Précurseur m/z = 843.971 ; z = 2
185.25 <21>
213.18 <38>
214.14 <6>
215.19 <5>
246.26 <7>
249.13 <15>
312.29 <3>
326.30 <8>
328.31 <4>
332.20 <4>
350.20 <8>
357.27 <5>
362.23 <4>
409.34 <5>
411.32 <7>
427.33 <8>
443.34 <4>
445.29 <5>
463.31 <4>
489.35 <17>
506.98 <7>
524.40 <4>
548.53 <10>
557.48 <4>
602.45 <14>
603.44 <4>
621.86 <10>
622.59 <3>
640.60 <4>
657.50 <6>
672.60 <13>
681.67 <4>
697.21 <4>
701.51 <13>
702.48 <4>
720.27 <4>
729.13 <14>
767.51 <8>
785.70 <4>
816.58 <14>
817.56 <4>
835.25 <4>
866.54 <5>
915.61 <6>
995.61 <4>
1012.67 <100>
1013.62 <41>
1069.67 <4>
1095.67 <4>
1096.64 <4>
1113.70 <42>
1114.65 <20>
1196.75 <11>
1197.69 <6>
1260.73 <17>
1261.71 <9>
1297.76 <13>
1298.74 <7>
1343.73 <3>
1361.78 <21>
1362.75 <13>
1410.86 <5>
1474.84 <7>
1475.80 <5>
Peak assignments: y_2 +VK 246.26; y_4 +NE 489.35; y_5 +I 602.45; y_6 +V 701.51; y_7 +D 816.58; y_8 +V 915.61; y_9 +P 1012.67; y_9^2+ 506.98; y_10 +T 1113.70; y_11 +M(+15.99) 1260.73; y_12 +T 1361.78; y_12^2+ 681.67; y_13 +L 1474.84; b_2 +VL 213.18; b_3 +L 326.30; b_4 +T 427.33; y_3-H2O 357.27; y_9-NH3 995.61; y_10-H2O 1095.67; y_10-NH3 1096.64; y_10-H2O^2+ 548.53; y_11-H2O^2+ 621.86; y_12-H2O 1343.73; y_12-H2O^2+ 672.60; y_13-H2O^2+ 729.13; b_4-H2O 409.34; b_6-H2O 657.50; a_2 185.25; y_5 iso1 603.44; y_6 iso1 702.48; y_7 iso1 817.56; y_9 iso1 1013.62; y_10 iso1 1114.65; y_11 iso1 1261.71; y_12 iso1 1362.75; y_13 iso1 1475.80
Best hit: VLLTM(+15.99)TPVDVINEVK, high, 99%
Chemical formula: C75H131N17O24S
Monoisotopic mass: 1685.9274 Da
Matched intensity: 77%
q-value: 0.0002

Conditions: Enzyme used for proteolysis: trypsin. Data were collected with HCD fragmentation on Orbitrap Fusion Lumos. Fragment tolerance: 0.5 m/z.